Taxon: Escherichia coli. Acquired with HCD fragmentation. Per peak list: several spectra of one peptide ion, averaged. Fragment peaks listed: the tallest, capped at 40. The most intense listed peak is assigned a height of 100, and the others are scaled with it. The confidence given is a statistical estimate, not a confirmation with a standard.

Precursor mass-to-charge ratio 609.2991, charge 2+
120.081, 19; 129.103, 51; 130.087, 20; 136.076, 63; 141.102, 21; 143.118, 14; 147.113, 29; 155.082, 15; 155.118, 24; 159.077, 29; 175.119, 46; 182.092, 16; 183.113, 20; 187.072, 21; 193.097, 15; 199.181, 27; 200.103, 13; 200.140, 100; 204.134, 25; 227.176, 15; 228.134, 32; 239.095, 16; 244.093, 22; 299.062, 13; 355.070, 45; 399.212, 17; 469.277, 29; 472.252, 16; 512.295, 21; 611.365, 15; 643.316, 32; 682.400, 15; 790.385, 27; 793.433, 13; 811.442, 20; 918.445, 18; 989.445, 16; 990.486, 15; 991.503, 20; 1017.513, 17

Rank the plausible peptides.
DAGYT(fo)AVISHR [secure]

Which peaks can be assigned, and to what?
175.12 is y1, 399.21 is y3, 512.30 is y4, 611.37 is y5, 682.40 is y6, 811.44 is y7, 187.07 is b2, 244.09 is b3, 793.43 is y7-18, 159.08 is a2, 136.08 is Y immonium

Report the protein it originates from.
Enolase (eno, P0A6P9), residues 361 to 371.

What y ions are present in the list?
y1, y3, y4, y5, y6 and y7.

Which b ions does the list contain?
b2 and b3.